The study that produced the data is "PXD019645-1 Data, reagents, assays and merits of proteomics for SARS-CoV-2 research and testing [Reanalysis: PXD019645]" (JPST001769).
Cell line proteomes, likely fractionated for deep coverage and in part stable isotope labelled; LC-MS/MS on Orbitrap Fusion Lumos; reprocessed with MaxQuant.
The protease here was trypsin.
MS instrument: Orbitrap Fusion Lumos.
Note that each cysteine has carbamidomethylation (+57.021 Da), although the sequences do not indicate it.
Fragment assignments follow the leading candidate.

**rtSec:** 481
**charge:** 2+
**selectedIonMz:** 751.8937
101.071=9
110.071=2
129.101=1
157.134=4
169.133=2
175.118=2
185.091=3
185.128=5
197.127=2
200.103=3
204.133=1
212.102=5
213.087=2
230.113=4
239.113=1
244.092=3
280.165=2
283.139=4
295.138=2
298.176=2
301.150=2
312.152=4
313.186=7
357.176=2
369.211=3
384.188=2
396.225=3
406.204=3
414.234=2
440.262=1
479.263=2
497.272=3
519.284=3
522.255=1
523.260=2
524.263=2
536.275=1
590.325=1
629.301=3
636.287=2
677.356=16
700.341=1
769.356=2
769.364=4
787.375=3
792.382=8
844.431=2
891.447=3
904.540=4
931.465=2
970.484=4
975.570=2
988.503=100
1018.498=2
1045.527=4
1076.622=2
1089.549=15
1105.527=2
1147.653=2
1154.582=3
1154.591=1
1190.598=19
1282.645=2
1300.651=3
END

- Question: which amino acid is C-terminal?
  Residue: arginine (R).

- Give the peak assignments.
  y1 +R = 175.118 | y4 +GSS = 406.204 | y5 +L = 519.284 | y6 +A = 590.325 | y7 +S = 677.356 | y8 +D = 792.382 | y9 +V = 891.447 | y10 +P = 988.503 | y11 +T = 1089.549 | y12 +T = 1190.598 | b2 +LA = 185.128 | b3 +Q = 313.186 | b4 +T = 414.234 | y10-18 = 970.484 | y11-18^2 = 536.275 | y13-18 = 1300.651 | b4-18 = 396.225 | b5-18 = 497.272 | a2 = 157.134 | internal-PV-28 = 169.133 | internal-PV = 197.127 | internal-AQ = 200.103 | internal-QT-18 = 212.102 | internal-QT = 230.113 | internal-TPV-18 = 280.165 | internal-AQT-18 = 283.139 | internal-TPV = 298.176 | internal-AQT = 301.150 | internal-PVD = 312.152 | immonium Q = 101.071

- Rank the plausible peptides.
  #1 LAQTTPVDSALGSSR (confidence 0.99)

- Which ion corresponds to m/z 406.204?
  What appears at m/z 406.204 is y4, namely the last 4 residues (GSSR), charge 1+.